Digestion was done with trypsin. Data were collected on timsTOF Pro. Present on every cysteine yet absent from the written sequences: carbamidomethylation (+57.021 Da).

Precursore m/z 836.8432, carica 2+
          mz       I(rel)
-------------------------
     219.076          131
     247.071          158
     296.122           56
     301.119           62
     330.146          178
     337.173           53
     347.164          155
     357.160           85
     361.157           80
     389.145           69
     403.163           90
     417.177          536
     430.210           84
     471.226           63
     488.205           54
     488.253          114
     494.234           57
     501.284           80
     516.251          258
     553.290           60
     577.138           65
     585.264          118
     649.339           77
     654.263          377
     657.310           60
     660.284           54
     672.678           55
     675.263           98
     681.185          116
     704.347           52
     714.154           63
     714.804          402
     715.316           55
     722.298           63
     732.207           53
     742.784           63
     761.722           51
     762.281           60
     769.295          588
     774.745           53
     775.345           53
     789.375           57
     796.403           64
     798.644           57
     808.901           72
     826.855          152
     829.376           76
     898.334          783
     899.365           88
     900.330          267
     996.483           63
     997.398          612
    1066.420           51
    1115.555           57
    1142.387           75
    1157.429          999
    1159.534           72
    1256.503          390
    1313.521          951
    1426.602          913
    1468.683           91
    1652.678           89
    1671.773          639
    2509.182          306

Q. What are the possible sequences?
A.
  DMIGVCVEDCFGDR (99%)

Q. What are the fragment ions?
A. a2 = 219.076; b2 = 247.071; y3 = 347.164; internal CVE = 389.145; b4 = 417.177; internal IGVC = 430.210; a5 = 488.253; y4 = 494.234; b5 = 516.251; y5 = 654.263; y6 = 769.295; b7 = 775.345; y7 = 898.334; y8 = 997.398; y9 = 1157.429; y10 = 1256.503; y11 = 1313.521; y12 = 1426.602